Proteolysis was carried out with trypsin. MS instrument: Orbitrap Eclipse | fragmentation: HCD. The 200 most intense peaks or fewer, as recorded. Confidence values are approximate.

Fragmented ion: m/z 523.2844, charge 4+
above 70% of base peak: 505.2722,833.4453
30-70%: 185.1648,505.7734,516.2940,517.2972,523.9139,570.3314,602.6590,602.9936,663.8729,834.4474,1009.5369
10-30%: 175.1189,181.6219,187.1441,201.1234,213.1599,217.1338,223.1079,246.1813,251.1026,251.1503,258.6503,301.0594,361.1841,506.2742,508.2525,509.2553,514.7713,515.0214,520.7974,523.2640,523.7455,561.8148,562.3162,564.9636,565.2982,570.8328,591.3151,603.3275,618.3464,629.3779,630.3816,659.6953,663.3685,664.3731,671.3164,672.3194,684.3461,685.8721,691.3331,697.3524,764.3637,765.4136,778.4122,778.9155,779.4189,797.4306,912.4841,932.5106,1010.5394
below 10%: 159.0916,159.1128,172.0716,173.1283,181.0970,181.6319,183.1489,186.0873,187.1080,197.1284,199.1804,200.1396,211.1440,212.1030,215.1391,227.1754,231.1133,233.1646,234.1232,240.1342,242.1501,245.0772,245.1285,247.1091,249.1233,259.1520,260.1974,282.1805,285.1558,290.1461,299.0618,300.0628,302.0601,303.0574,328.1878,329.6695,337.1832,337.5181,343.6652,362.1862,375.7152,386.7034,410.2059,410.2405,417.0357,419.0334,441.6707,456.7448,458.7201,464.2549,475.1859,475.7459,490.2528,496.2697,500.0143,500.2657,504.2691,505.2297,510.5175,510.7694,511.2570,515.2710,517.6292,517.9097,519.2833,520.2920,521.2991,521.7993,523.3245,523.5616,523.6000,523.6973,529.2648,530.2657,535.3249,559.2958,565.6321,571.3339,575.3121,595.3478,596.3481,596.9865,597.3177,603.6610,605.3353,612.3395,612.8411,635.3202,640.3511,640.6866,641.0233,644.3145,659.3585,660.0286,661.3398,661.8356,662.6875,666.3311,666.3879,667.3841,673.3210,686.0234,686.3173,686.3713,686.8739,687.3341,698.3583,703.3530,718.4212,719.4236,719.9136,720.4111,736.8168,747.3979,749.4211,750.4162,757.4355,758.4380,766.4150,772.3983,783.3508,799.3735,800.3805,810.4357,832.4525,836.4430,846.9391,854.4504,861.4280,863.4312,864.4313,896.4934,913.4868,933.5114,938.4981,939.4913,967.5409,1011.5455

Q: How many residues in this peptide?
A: Residues: 18.

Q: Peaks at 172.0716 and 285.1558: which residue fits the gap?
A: gap=113.0842; residue=leucine or isoleucine (L/I); residue mass=113.0841

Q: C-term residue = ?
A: Lysine, symbol K.

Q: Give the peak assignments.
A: 246.18 is y2 | 490.25 is y4 | 618.35 is y5 | 765.41 is y6 | 912.48 is y7 | 456.74 is y7^2+ | 1009.54 is y8 | 505.27 is y8^2+ | 337.18 is y8^3+ | 561.81 is y9^2+ | 612.34 is y10^2+ | 685.87 is y11^2+ | 500.27 is y12^3+ | 778.41 is y13^2+ | 846.94 is y14^2+ | 564.96 is y14^3+ | 602.66 is y15^3+ | 640.35 is y16^3+ | 659.36 is y17^3+ | 172.07 is b2 | 285.16 is b3 | 747.40 is y6-H2O | 496.27 is y8-H2O^2+ | 703.35 is b7-NH3 | 475.75 is b9-H2O^2+ | 520.29 is PFFK internal | 635.32 is PFFKD internal | 764.36 is PFFKDE internal | 337.52 is y8^3+ M+1 | 505.77 is y8^2+ M+1 | 506.27 is y8^2+ M+2 | 562.32 is y9^2+ M+1 | 565.30 is y14^3+ M+1 | 565.63 is y14^3+ M+2 | 602.99 is y15^3+ M+1 | 603.33 is y15^3+ M+2 | 603.66 is y15^3+ M+3 | 612.84 is y10^2+ M+1 | 640.69 is y16^3+ M+1 | 641.02 is y16^3+ M+2 | 686.37 is y11^2+ M+1 | 686.87 is y11^2+ M+2 | 766.42 is y6 M+1 | 778.92 is y13^2+ M+1 | 779.42 is y13^2+ M+2 | 913.49 is y7 M+1 | 1010.54 is y8 M+1 | 1011.55 is y8 M+2

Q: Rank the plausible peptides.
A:
1. NGLLHGQFTLPFFKDEVK (confident, 99%)

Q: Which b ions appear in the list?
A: b2 and b3.